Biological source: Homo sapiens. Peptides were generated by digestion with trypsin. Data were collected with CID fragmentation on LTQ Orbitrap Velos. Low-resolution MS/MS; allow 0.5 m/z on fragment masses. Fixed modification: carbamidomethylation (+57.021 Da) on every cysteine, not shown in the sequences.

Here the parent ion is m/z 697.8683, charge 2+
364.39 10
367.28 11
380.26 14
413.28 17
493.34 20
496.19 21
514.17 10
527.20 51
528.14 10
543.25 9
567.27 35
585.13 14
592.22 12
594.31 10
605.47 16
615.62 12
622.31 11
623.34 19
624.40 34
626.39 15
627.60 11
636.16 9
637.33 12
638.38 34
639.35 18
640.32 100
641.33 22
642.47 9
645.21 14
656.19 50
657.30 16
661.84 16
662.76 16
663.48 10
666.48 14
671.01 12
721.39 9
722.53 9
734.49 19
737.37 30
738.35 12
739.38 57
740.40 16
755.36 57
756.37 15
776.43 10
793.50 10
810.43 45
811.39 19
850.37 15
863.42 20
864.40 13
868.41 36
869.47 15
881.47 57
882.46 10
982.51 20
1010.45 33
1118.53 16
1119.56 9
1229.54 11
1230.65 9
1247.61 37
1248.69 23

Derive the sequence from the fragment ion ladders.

Precursor at m/z 697.8683 and 2+, hence neutral mass 1393.722 Da.

y ladder as read from the C-terminus, with water plus a proton (19.018) as the base:
y ion 413.28: +394.26 = an unread stretch
y ion 527.20: +113.92 = N
y ion 640.32: +113.12 = L/I
y ion 739.38: +99.06 = V
y ion 810.43: +71.05 = A
y ion 881.47: +71.04 = A
y ion 1010.45: +128.98 = E
Taking the last y ion from MH+ leaves 384.28 = an unread stretch

Here is the b series, read from the N-terminus and starting from a proton (1.007):
b ion 514.17: +513.16 = an unread stretch
b ion 585.13: +70.96 = A
b ion 656.19: +71.06 = A
b ion 755.36: +99.17 = V
b ion 868.41: +113.05 = L/I
b ion 982.51: +114.10 = N
b ion 1118.53: +136.02 = an unread stretch
b ion 1247.61: +129.08 = E
What is left from the last b ion to MH+ less water: 129.11 = E

Putting the steps together: <384.28>EAAVLN<136.02>EE. This is not a full sequence. L is written for L/I.

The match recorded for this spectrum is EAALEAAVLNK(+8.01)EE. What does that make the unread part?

Gap 384.28 -> EAAL (384.201)
Gap 136.02 -> K(+8.01) (136.109)
Calculated mass 1393.718 Da; observed 1393.722 Da.

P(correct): 99%
What each peak is: 413.28: y3, 527.20: y4, 640.32: y5, 739.38: y6, 810.43: y7, 881.47: y8, 1010.45: y9, 514.17: b5, 585.13: b6, 656.19: b7, 755.36: b8, 868.41: b9, 982.51: b10, 1118.53: b11, 1247.61: b12, 622.31: y5-H2O, 721.39: y6-H2O, 863.42: y8-H2O, 496.19: b5-H2O, 567.27: b6-H2O, 638.38: b7-H2O, 737.37: b8-H2O, 850.37: b9-H2O, 1229.54: b12-H2O, 624.40: b12 2+ or y12-H2O 2+, 528.14: y4 isotope, 639.35: b7-H2O isotope, 641.33: y5 isotope, 657.30: b7 isotope, 738.35: b8-H2O isotope, 740.40: y6 isotope, 756.37: b8 isotope, 811.39: y7 isotope, 869.47: b9 isotope, 882.46: y8 isotope, 1119.56: b11 isotope, 1248.69: b12 isotope